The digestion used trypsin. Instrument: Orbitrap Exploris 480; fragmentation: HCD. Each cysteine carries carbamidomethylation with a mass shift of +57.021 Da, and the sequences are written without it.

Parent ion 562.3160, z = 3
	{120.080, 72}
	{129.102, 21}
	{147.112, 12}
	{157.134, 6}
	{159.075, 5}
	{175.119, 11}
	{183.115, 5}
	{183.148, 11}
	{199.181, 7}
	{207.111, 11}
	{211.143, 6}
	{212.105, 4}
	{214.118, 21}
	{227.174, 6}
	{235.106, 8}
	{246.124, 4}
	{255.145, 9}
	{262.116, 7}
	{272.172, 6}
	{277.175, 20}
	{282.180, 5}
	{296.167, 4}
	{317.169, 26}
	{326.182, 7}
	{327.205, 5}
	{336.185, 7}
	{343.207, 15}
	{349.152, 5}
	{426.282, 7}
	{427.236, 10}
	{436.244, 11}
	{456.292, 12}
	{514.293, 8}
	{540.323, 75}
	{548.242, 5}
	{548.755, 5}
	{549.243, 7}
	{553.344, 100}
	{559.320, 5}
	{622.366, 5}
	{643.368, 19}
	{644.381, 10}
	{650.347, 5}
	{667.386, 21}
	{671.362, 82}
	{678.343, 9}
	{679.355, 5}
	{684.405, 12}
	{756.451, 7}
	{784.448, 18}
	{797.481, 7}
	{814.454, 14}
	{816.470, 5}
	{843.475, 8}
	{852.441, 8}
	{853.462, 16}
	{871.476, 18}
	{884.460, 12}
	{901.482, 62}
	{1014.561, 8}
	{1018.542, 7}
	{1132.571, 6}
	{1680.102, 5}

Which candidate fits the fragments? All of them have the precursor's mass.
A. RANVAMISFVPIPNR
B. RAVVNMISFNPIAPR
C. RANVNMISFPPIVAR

Final answer: B, RAVVNMISFNPIAPR. Counting the matched b and y ions gives 1 for A, 18 for B and 1 for C.

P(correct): 99%
Fragment matches: imm. F = 120.08 | y1+ = 175.12 | int. PI-CO = 183.15 | int. SF-CO = 207.11 | int. PI = 211.14 | int. VN = 214.12 | int. SF = 235.11 | y2-NH3+ = 255.15 | int. FN = 262.12 | y2+ = 272.17 | y5++ = 277.18 | int. PIA = 282.18 | y3-NH3+ = 326.18 | b6++ = 336.19 | y3+ = 343.21 | int. SFN = 349.15 | b4+ = 426.28 | b8-H2O++ = 427.24 | b8++ = 436.24 | y4+ = 456.29 | b5+ = 540.32 | y5+ = 553.34 | a6+ = 643.37 | y6+ = 667.39 | b6+ = 671.36 | a7+ = 756.45 | b7+ = 784.45 | y7+ = 814.45 | b8-H2O+ = 853.46 | b8+ = 871.48 | y8-NH3+ = 884.46 | y8+ = 901.48 | y9+ = 1014.56 | b9+ = 1018.54